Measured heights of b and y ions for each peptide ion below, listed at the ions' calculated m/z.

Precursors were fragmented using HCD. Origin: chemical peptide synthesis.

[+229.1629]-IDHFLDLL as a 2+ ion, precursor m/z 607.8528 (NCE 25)
peak_mz: 132.102 | i: 1 | ann: y1
peak_mz: 245.186 | i: 10 | ann: y2
peak_mz: 360.213 | i: 3 | ann: y3
peak_mz: 371.708 | i: 25 | ann: b4 2+
peak_mz: 428.250 | i: 12 | ann: b5 2+
peak_mz: 458.281 | i: 4 | ann: b2
peak_mz: 473.297 | i: 2 | ann: y4
peak_mz: 485.763 | i: 100 | ann: b6 2+
peak_mz: 542.305 | i: 14 | ann: b7 2+
peak_mz: 595.340 | i: 17 | ann: b3
peak_mz: 742.409 | i: 7 | ann: b4
peak_mz: 855.493 | i: 3 | ann: b5
peak_mz: 970.520 | i: 3 | ann: b6

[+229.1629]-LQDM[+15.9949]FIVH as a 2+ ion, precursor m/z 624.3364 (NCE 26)
peak_mz: 156.077 | i: 100 | ann: y1
peak_mz: 255.145 | i: 41 | ann: y2
peak_mz: 343.254 | i: 3 | ann: b1
peak_mz: 368.229 | i: 3 | ann: y3
peak_mz: 471.313 | i: 2 | ann: b2
peak_mz: 515.298 | i: 1 | ann: y4
peak_mz: 586.340 | i: 22 | ann: b3
peak_mz: 662.333 | i: 8 | ann: y5
peak_mz: 733.375 | i: 21 | ann: b4
peak_mz: 880.444 | i: 54 | ann: b5
peak_mz: 905.419 | i: 1 | ann: y7
peak_mz: 993.528 | i: 74 | ann: b6
peak_mz: 1092.596 | i: 95 | ann: b7

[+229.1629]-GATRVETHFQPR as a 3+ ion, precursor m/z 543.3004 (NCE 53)
peak_mz: 120.081 | i: 100 | ann: F immonium
peak_mz: 175.119 | i: 54 | ann: y1
peak_mz: 272.172 | i: 44 | ann: y2
peak_mz: 287.192 | i: 23 | ann: b1
peak_mz: 308.192 | i: 20 | ann: b4 2+
peak_mz: 342.682 | i: 4 | ann: y5 2+
peak_mz: 357.727 | i: 3 | ann: b5 2+
peak_mz: 358.229 | i: 44 | ann: b2
peak_mz: 400.230 | i: 13 | ann: y3
peak_mz: 422.248 | i: 24 | ann: b6 2+
peak_mz: 459.276 | i: 30 | ann: b3
peak_mz: 472.772 | i: 11 | ann: b7 2+
peak_mz: 541.301 | i: 8 | ann: b8 2+
peak_mz: 547.299 | i: 29 | ann: y4
peak_mz: 684.358 | i: 11 | ann: y5
peak_mz: 785.405 | i: 8 | ann: y6
peak_mz: 843.489 | i: 2 | ann: b6
peak_mz: 914.448 | i: 5 | ann: y7
peak_mz: 944.536 | i: 2 | ann: b7
peak_mz: 1013.516 | i: 3 | ann: y8

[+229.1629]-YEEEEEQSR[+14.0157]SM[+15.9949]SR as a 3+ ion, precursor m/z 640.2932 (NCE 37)
peak_mz: 175.119 | i: 61 | ann: y1
peak_mz: 262.151 | i: 20 | ann: y2
peak_mz: 393.234 | i: 31 | ann: b1
peak_mz: 441.217 | i: 19 | ann: y7 2+
peak_mz: 496.218 | i: 23 | ann: y4
peak_mz: 505.738 | i: 23 | ann: y8 2+
peak_mz: 522.276 | i: 37 | ann: b2
peak_mz: 570.259 | i: 13 | ann: y9 2+
peak_mz: 634.780 | i: 10 | ann: y10 2+
peak_mz: 651.319 | i: 93 | ann: b3
peak_mz: 712.331 | i: 17 | ann: b9 2+
peak_mz: 755.847 | i: 14 | ann: b10 2+
peak_mz: 780.361 | i: 99 | ann: b4
peak_mz: 829.364 | i: 16 | ann: b11 2+
peak_mz: 909.404 | i: 100 | ann: b5
peak_mz: 1010.468 | i: 13 | ann: y8
peak_mz: 1038.447 | i: 61 | ann: b6
peak_mz: 1166.505 | i: 10 | ann: b7
peak_mz: 1253.537 | i: 13 | ann: b8

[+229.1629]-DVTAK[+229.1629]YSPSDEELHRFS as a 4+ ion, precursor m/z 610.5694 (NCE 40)
peak_mz: 106.050 | i: 3 | ann: y1
peak_mz: 273.643 | i: 16 | ann: y4 2+
peak_mz: 330.185 | i: 4 | ann: y5 2+
peak_mz: 345.197 | i: 23 | ann: b1
peak_mz: 409.219 | i: 20 | ann: y3
peak_mz: 444.266 | i: 16 | ann: b2
peak_mz: 487.308 | i: 100 | ann: b5 2+
peak_mz: 545.313 | i: 14 | ann: b3
peak_mz: 546.278 | i: 38 | ann: y4
peak_mz: 568.839 | i: 34 | ann: b6 2+
peak_mz: 608.783 | i: 2 | ann: y10 2+
peak_mz: 612.355 | i: 43 | ann: b7 2+
peak_mz: 616.350 | i: 7 | ann: b4
peak_mz: 659.362 | i: 23 | ann: y5
peak_mz: 704.398 | i: 5 | ann: b9 2+
peak_mz: 761.911 | i: 25 | ann: b10 2+
peak_mz: 788.405 | i: 8 | ann: y6
peak_mz: 826.433 | i: 7 | ann: b11 2+
peak_mz: 890.954 | i: 4 | ann: b12 2+
peak_mz: 917.448 | i: 6 | ann: y7
peak_mz: 1032.474 | i: 5 | ann: y8
peak_mz: 1119.506 | i: 5 | ann: y9
peak_mz: 1216.559 | i: 3 | ann: y10